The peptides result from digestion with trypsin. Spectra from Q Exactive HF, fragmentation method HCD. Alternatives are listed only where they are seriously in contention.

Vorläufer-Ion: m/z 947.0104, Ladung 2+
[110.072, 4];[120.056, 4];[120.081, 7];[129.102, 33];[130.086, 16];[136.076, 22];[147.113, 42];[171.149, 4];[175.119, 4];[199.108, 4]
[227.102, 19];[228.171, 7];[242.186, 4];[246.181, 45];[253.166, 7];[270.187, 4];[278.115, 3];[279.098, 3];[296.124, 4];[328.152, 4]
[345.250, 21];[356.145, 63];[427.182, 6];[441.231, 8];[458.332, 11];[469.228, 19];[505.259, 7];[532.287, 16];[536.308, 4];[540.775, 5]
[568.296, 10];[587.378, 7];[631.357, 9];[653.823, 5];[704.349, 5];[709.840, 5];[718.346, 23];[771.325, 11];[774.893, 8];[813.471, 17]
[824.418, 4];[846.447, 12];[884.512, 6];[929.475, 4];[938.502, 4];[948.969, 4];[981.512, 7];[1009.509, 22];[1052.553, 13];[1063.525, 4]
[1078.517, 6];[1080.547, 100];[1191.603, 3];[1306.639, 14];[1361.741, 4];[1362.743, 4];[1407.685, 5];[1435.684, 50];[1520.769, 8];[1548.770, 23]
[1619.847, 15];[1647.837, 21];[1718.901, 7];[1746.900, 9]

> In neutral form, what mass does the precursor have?
Multiplying (m/z − 1.00728) by 2 gives a neutral mass of 1892.006 Da.

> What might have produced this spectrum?
LRFDVSQYAPEEIVVK, probability 0.99

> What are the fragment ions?
120.081 [imm(F)], 129.102 [y1-H2O], 130.086 [y1-NH3], 136.076 [imm(Y)], 147.113 [y1], 199.108 [PE-CO internal], 227.102 [PE internal], 228.171 [y2-H2O], 246.181 [y2], 253.166 [b2-NH3], 345.250 [y3], 356.145 [PEE internal], 427.182 [APEE internal], 458.332 [y4], 469.228 [PEEI internal], 505.259 [b8^2], 532.287 [b4], 540.775 [b9^2], 568.296 [PEEIV internal], 587.378 [y5], 631.357 [b5], 653.823 [b11^2], 718.346 [b12^2], 774.893 [b13^2], 813.471 [y7], 824.418 [b14^2], 846.447 [b7], 884.512 [y8], 938.502 [precursor-NH3^2], 981.512 [a8], 1009.509 [b8], 1052.553 [a9], 1063.525 [b9-NH3], 1080.547 [b9], 1306.639 [b11], 1361.741 [y12], 1362.743 [y12 M+1], 1407.685 [a12], 1435.684 [b12], 1520.769 [a13], 1548.770 [b13], 1619.847 [a14], 1647.837 [b14], 1718.901 [a15], 1746.900 [b15]

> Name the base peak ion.
m/z 1080.547 is due to b9, that is, the first 9 residues (LRFDVSQYA), charge 1+.

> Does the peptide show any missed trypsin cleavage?
Uncut after R2; total 1.

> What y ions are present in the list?
y1, y2, y3, y4, y5, y7, y8 and y12.